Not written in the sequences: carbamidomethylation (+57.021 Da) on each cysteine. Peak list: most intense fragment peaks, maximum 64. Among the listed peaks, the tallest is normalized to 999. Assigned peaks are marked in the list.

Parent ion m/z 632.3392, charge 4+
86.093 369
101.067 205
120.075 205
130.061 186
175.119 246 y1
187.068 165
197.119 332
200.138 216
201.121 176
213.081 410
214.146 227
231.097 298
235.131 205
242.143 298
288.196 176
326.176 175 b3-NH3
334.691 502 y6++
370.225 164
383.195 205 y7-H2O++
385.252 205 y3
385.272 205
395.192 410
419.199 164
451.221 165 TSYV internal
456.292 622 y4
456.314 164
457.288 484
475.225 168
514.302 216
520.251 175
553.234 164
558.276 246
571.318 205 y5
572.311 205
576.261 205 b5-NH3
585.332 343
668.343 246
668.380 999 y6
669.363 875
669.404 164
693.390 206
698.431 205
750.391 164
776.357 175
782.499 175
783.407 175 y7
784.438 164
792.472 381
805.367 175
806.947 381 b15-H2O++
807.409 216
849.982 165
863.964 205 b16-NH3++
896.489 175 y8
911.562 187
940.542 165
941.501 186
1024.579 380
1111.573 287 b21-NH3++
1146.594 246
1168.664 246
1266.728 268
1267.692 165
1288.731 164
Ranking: {"QLTSYVGSVRPLVTELDPDAPIR": 0.90}
Theoretical neutral mass: 2525.3490 Da
Share of listed intensity explained: 29%
Backbone bonds with an ion: 7 of 22
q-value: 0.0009
Protein match: Nuclear pore complex protein Nup107 (NUP107, P57740)
Residues: 308-330
Stretches of unproven order: Q1-E15, P21-I22

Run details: Organism(s): Homo sapiens. Sample details: strain: 585A1 induced pluripotent stem cell line; material: cells. Digest: trypsin. The instrument in this experiment was TripleTOF 5600.